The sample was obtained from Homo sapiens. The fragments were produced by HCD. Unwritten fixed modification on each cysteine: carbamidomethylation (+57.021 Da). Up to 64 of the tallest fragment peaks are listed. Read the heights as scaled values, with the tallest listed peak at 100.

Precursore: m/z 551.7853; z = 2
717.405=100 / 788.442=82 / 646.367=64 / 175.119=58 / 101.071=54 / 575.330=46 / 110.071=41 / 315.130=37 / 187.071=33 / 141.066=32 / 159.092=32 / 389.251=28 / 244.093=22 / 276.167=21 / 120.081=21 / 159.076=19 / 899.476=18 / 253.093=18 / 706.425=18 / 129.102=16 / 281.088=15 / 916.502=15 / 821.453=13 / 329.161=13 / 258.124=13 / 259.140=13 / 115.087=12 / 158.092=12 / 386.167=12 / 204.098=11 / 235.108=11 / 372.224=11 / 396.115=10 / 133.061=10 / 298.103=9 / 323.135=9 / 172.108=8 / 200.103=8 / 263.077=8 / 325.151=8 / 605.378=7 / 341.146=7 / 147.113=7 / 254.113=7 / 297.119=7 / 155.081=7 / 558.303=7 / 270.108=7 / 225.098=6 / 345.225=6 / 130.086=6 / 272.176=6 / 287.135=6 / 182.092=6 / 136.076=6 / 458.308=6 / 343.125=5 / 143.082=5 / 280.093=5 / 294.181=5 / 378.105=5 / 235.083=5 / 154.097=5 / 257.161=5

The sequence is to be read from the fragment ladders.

The precursor m/z of 551.7853 at charge 2+ translates to a neutral mass of 1101.556 Da.

From a start of water plus a proton (19.018), the y ions read from the C-terminal end:
y1 175.119: +156.101 = R
y2 276.167: +101.048 = T
y3 389.251: +113.084 = L/I
y4 575.330: +186.079 = W
y5 646.367: +71.037 = A
y6 717.405: +71.038 = A
y7 788.442: +71.037 = A
y8 916.502: +128.060 = Q
Step from the final y ion to the whole peptide (MH+): 186.06 = a gap that could be W, or A + D, or E + G

b ions in order from the N-terminus, measured from a proton (1.007):
b 187.071: +186.064 = a gap that could be W, or A + D, or E + G
b 315.130: +128.059 = Q
b 386.167: +71.037 = A

These singly charged ions give only part of the sequence: {186.064}QAAAWLTR. I and L are not distinguished.

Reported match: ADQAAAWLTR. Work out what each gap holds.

AD weighs 186.064, for the gap of 186.064.
The whole peptide comes to 1101.557 Da, against 1101.556 measured.

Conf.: confident
Assigned peaks: 101.071 [Q immonium], 115.087 [internal-AA-CO], 143.082 [internal-AA], 158.092 [y1-NH3], 159.076 [a2], 159.092 [W immonium], 172.108 [internal-QA-CO], 175.119 [y1], 187.071 [b2], 200.103 [internal-QA], 244.093 [internal-DQ], 258.124 [internal-AW], 259.140 [y2-NH3], 276.167 [y2], 287.135 [a3], 297.119 [b3-H2O], 298.103 [b3-NH3], 315.130 [b3], 329.161 [internal-AAW], 372.224 [y3-NH3], 386.167 [b4], 389.251 [y3], 558.303 [y4-NH3], 575.330 [y4], 646.367 [y5], 717.405 [y6], 788.442 [y7], 899.476 [y8-NH3], 916.502 [y8]